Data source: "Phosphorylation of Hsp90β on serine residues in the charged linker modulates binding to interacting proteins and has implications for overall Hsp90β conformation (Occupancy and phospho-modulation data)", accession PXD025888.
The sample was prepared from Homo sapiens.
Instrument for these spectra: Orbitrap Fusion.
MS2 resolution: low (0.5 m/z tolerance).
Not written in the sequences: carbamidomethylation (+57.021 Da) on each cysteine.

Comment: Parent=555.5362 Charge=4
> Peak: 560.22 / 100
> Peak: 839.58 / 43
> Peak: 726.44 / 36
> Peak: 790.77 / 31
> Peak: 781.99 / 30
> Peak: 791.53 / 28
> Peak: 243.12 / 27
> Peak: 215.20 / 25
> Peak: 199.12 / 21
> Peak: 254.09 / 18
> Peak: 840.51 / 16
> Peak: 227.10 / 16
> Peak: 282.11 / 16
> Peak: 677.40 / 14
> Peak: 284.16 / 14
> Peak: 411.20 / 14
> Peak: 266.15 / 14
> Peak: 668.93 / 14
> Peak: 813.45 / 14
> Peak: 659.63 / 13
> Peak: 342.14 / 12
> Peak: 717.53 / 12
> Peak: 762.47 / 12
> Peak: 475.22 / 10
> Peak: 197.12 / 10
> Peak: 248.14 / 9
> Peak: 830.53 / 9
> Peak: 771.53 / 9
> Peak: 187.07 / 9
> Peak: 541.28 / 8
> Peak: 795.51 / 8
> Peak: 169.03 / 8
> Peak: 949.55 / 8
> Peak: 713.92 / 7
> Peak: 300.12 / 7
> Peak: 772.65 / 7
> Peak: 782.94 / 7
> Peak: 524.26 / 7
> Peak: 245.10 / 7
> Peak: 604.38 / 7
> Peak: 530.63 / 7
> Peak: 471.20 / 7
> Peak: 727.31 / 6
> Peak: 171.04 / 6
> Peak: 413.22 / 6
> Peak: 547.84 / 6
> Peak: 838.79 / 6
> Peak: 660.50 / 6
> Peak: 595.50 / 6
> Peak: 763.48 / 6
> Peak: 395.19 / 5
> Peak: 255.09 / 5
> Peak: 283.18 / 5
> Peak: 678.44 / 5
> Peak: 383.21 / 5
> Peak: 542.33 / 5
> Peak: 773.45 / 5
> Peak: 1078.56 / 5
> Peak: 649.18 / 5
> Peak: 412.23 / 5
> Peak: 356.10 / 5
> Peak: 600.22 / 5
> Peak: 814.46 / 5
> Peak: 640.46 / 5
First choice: EGLELPEDEEEK(+8.01)K(+8.01)K(+8.01)QEEK(+8.01) (prob. 0.99)
Modifications: a heavy SILAC label on K12, a heavy SILAC label on K13, a heavy SILAC label on K14 and a heavy SILAC label on K18
Formula: C68[13C]24H151N15[15N]8O38
Order not shown by the fragments: E1-G2, E17-K18
Labelled peaks:
> Peak: 560.22 / 100 [y13+++]
> Peak: 839.58 / 43 [y13++]
> Peak: 726.44 / 36 [y11++]
> Peak: 790.77 / 31 [y12++]
> Peak: 781.99 / 30 [y12-H2O++]
> Peak: 791.53 / 28 [none]
> Peak: 243.12 / 27 [none]
> Peak: 215.20 / 25 [b4++]
> Peak: 199.12 / 21 [none]
> Peak: 254.09 / 18 [none]
> Peak: 840.51 / 16 [none]
> Peak: 227.10 / 16 [none]
> Peak: 282.11 / 16 [b3-H2O+]
> Peak: 677.40 / 14 [y5+]
> Peak: 284.16 / 14 [y2+]
> Peak: 411.20 / 14 [b4-H2O+]
> Peak: 266.15 / 14 [y2-H2O+]
> Peak: 668.93 / 14 [y10++]
> Peak: 813.45 / 14 [y6+]
> Peak: 659.63 / 13 [none]
> Peak: 342.14 / 12 [none]
> Peak: 717.53 / 12 [y11-H2O++]
> Peak: 762.47 / 12 [none]
> Peak: 475.22 / 10 [y7++]
> Peak: 197.12 / 10 [none]
> Peak: 248.14 / 9 [none]
> Peak: 830.53 / 9 [y13-H2O++]
> Peak: 771.53 / 9 [none]
> Peak: 187.07 / 9 [b2+]
> Peak: 541.28 / 8 [y4+]
> Peak: 795.51 / 8 [y6-H2O+]
> Peak: 169.03 / 8 [b2-H2O+]
> Peak: 949.55 / 8 [y7+]
> Peak: 713.92 / 7 [none]
> Peak: 300.12 / 7 [b3+]
> Peak: 772.65 / 7 [none]
> Peak: 782.94 / 7 [none]
> Peak: 524.26 / 7 [none]
> Peak: 245.10 / 7 [none]
> Peak: 604.38 / 7 [y9++]
> Peak: 530.63 / 7 [none]
> Peak: 471.20 / 7 [none]
> Peak: 727.31 / 6 [none]
> Peak: 171.04 / 6 [none]
> Peak: 413.22 / 6 [y3+]
> Peak: 547.84 / 6 [none]
> Peak: 838.79 / 6 [none]
> Peak: 660.50 / 6 [none]
> Peak: 595.50 / 6 [none]
> Peak: 763.48 / 6 [none]
> Peak: 395.19 / 5 [y3-H2O+]
> Peak: 255.09 / 5 [none]
> Peak: 283.18 / 5 [none]
> Peak: 678.44 / 5 [y5+ isotope]
> Peak: 383.21 / 5 [none]
> Peak: 542.33 / 5 [none]
> Peak: 773.45 / 5 [none]
> Peak: 1078.56 / 5 [y8+]
> Peak: 649.18 / 5 [none]
> Peak: 412.23 / 5 [b4-H2O+ isotope]
> Peak: 356.10 / 5 [none]
> Peak: 600.22 / 5 [none]
> Peak: 814.46 / 5 [y6+ isotope]
> Peak: 640.46 / 5 [none]